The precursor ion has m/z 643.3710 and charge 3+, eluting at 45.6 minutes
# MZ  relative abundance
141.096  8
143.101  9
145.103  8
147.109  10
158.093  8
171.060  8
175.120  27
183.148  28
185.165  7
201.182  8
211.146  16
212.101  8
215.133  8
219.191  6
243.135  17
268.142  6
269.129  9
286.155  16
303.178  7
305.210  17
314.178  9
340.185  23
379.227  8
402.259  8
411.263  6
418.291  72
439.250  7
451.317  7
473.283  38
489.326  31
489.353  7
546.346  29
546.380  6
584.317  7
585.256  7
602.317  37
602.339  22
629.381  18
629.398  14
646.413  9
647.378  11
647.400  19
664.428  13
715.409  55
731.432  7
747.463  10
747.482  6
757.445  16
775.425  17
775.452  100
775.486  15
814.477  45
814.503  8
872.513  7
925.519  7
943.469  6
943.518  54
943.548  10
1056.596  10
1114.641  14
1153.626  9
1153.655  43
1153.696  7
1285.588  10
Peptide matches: {"[+304.2054]-LAGTQPLEVLEAVQR": "99%"}
Share of listed intensity explained: 70%
Bonds covered: 13 of 14
Species: Mus musculus
Observed mass: 1927.091 Da
Ion assignments:
158.093,y(1)-NH3
175.120,y(1)
183.148,internal PL-CO
211.146,internal PL
243.135,internal LE
286.155,y(2)-NH3
303.178,y(2)
305.210,tag ion
340.185,internal PLE
418.291,b(1)
473.283,y(4)
489.326,b(2)
546.346,b(3)
584.317,y(5)-H2O
602.317,y(5)
629.398,b(4)-H2O
647.400,b(4)
715.409,y(6)
747.463,a(5)
757.445,b(5)-H2O
775.452,b(5)
814.477,y(7)
872.513,b(6)
925.519,y(8)-H2O
943.518,y(8)
1056.596,y(9)
1114.641,b(8)
1153.655,y(10)

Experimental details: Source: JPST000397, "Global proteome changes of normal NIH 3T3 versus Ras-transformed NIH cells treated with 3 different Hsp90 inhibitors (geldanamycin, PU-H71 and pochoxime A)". The biological source of the sample is Mus musculus. Experimental condition: material: cultured fibroblast cells; time: 24 h treatment; medium: DMEM with 10% fetal bovine serum; mixed in run: normal NIH-3T3 and Ras-transformed NIH-3T3 cells treated with vehicle (DMSO), geldanamycin, PU-H71 or pochoxime A. enzyme=trypsin. Data acquired on TripleTOF 5600.